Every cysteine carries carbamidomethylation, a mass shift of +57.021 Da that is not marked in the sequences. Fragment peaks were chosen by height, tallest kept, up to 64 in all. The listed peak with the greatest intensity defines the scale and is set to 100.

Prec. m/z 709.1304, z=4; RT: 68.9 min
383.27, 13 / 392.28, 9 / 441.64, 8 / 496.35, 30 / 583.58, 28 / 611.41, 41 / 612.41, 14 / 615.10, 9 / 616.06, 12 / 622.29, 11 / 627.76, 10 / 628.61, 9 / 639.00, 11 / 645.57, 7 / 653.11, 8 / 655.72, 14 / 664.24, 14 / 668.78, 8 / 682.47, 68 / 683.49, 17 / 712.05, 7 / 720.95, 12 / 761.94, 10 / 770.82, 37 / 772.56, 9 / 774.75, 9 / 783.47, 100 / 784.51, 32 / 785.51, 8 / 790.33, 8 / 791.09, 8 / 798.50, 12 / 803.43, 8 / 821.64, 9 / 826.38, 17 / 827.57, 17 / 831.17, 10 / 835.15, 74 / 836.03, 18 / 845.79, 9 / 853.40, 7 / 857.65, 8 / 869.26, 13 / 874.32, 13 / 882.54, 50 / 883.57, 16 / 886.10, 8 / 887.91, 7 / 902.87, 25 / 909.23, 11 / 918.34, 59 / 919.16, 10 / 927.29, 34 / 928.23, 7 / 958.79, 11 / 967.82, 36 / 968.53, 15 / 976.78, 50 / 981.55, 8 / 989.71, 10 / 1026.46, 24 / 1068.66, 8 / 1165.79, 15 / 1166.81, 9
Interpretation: KTLVALFTDHQWVEPSVVTADLHAR
P(correct): 0.99
Modifications: none
Elemental formula: C129H201N35O37
Calculated mass: 2832.4923 Da
Precursor error: +0.1 ppm
Share of listed intensity explained: 63%
Order taken from the database: T2-D9, H10-Q11, H23-R25
Fragment ions:
783.47,y(7)+
835.15,b(14)++
682.47,y(6)+
976.78,b(17)++
882.54,y(8)+
611.41,y(5)+
770.82,b(13)++
967.82,b(17)-H2O++
927.29,b(16)++
784.51,y(7)+ 13C
496.35,y(4)+
902.87,y(24)+++
1026.46,b(18)++
683.49,y(6)+ 13C
1165.79,y(11)+
612.41,y(5)+ 13C
383.27,y(3)+
720.95,b(12)++
616.06,y(16)+++
639.00,y(12)-H2O++
989.71,b(9)+
392.28,y(7)++
1166.81,y(11)+ 13C
981.55,y(9)+
1068.66,y(10)+
857.65,b(8)-NH3+
790.33,y(14)++
712.05,b(12)-H2O++

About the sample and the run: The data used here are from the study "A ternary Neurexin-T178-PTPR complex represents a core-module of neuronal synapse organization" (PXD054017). The study covers Mus musculus and Rattus norvegicus. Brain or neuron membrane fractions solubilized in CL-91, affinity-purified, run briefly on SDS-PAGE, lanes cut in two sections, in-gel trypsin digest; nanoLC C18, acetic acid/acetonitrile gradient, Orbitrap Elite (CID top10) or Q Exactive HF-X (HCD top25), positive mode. Recorded for this sample: material: brain membrane fraction; treatment: affinity purification with anti-NLGN3; method: Orbitrap Elite, CID top10. Proteins were digested with trypsin. Fragmentation | CID. MS2 resolution: low (0.5 m/z tolerance).